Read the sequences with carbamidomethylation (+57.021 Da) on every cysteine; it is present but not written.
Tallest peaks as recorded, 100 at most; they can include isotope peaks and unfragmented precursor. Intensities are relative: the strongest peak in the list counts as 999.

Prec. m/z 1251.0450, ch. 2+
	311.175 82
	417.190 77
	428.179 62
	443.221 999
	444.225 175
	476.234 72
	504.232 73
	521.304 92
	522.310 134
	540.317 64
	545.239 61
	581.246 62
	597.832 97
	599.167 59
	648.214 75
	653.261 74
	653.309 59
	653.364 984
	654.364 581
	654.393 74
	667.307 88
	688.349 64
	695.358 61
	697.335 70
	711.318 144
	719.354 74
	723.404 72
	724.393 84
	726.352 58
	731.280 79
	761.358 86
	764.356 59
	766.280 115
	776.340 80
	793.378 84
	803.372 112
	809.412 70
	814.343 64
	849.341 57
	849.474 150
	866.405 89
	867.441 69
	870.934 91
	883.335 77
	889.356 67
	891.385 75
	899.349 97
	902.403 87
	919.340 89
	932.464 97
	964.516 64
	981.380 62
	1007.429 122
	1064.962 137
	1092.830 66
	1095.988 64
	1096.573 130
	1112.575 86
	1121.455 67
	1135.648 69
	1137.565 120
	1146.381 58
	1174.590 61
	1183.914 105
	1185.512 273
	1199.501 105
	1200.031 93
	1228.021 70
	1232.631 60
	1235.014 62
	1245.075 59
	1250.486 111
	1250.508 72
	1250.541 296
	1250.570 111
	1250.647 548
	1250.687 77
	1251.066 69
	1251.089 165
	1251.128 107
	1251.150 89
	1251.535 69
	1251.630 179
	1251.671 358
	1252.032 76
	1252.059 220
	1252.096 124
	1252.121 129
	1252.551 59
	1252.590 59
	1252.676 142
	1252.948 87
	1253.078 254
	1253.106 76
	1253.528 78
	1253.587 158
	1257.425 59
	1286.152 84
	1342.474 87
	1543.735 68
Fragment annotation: [(443.221, "y4"), (653.364, "y6"), (849.474, "y8"), (964.516, "y9"), (891.385, "b8"), (1121.455, "b10"), (521.304, "int(PLPNV)"), (444.225, "y4 isotope"), (654.364, "y6 isotope")]
Peptide call: TMLEDLGMDDEGDDDPVPLPNVN, more likely than not, 80% or anything else, less likely, 20%

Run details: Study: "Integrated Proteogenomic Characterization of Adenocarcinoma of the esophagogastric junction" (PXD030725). Sample from Homo sapiens. Experimental condition: material: esophagogastric junction tissue. Cleaved with trypsin. Run on autoflex.